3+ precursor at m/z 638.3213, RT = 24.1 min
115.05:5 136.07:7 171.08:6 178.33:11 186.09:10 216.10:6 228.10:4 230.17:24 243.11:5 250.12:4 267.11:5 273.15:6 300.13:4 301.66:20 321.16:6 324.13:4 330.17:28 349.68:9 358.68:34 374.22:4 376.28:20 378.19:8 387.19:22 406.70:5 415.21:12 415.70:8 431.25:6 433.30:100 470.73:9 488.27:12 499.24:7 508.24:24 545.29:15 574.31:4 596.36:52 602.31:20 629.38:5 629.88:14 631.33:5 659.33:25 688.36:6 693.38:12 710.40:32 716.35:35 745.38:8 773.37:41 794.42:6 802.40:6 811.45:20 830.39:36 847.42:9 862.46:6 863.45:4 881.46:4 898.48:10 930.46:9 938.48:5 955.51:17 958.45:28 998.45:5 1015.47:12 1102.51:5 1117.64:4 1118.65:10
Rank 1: [+229.1629]-GSGGGGGGGGQGSTNYGK[+229.1629] (0.99)
Mods: a TMT 6/10/11-plex tag on the N-terminus and a TMT 6/10/11-plex tag on K18 | Backbone bonds with an ion: 16 of 17 | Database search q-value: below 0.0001 | Source protein: Isoform 3 of Heterogeneous nuclear ribonucleoprotein A/B (HNRNPAB, Q99729-3) | Location: 254-271 | Organism: Homo sapiens | Observed mass: 1911.942 Da
What each peak is: internal-GG 115.05, Imm-Y 136.07, internal-GQ 186.09, internal-TN 216.10, tag ion 230.17, internal-GGQ 243.11, internal-GGGQ 300.13, b2 374.22, y1 376.28, b3 431.25, y2 433.30, b4 488.27, b5 545.29, a6 574.31, y3 596.36, b6 602.31, a7 631.33, b7 659.33, a8 688.36, y4-NH3 693.38, y4 710.40, b8 716.35, a9 745.38, b9 773.37, y5-NH3 794.42, a10 802.40, y5 811.45, b10 830.39, y6-NH3 881.46, y6 898.48, a11 930.46, y7-NH3 938.48, y7 955.51, b11 958.45, b12-NH3 998.45, b12 1015.47, b13 1102.51

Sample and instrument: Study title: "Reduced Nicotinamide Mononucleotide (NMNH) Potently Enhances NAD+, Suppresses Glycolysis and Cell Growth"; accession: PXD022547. The sample is from Homo sapiens. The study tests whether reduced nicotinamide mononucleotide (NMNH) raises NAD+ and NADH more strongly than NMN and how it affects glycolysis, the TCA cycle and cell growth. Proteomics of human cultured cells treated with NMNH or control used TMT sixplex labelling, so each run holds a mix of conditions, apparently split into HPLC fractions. Sample conditions: material: cultured cells. Peptides were produced with trypsin as the protease. Instrument = Orbitrap Fusion Lumos; fragmentation = HCD.